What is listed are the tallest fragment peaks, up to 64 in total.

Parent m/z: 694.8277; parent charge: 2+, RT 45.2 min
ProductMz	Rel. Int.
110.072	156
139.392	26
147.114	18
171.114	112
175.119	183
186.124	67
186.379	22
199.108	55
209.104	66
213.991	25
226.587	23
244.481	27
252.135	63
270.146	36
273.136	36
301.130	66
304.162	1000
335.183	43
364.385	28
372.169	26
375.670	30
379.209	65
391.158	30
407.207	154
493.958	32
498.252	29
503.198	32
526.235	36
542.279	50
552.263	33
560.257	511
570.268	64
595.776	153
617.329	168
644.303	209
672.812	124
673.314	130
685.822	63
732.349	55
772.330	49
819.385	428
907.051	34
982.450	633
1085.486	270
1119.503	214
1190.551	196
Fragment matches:
y1 +R 175.119
y2 +E 304.162
y5 +VVD 617.329
y6 +D 732.349
y7 +S 819.385
y8 +Y 982.450
y9 +H 1119.503
y9^2 560.257
y10 +A 1190.551
y10^2 595.776
y11^2 +P 644.303
b2 +TP 199.108
b3 +A 270.146
b4 +H 407.207
b5 +Y 570.268
b7 +SD 772.330
b10 +VVD 1085.486
b3-H2O 252.135
b5-H2O 552.263
a2 171.114
a4 379.209
prec-H2O^2 685.822
int AH 209.104
int HY-CO 273.136
int HY 301.130
int AHY 372.169
imm. H 110.072
Best candidate: TPAHYSDVVDER (very high, 99%)
PTMs: none
Elemental formula: C59H89N17O22
Theoretical neutral mass: 1387.6368 Da
Intensity explained: 86%
Bonds covered: 9 of 11
Protein: Putative RNA polymerase II subunit B1 CTD phosphatase RPAP2 (RPAP2, Q8IXW5)
Order not fixed by the main ion series: V8-D10

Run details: The sample analysed here came from Homo sapiens. Fragmented using HCD.